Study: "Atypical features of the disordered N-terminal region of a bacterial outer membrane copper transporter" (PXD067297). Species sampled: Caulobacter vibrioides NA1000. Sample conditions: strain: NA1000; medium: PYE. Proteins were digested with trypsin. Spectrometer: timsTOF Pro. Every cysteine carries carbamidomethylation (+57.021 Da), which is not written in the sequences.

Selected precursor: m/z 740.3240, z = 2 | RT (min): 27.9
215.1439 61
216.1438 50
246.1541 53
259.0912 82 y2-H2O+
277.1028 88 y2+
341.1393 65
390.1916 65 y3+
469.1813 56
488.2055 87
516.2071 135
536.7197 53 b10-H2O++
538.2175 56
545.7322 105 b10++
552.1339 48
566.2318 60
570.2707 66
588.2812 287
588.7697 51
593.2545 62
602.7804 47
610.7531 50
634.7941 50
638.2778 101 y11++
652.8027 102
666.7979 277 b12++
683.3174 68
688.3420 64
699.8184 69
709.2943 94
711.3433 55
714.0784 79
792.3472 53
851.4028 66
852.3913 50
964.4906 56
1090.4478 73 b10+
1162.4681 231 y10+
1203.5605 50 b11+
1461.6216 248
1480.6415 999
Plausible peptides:
1) FGIGM[+15.9949]NTDHTLEE, probability 65%
Observed mass: 1478.633 Da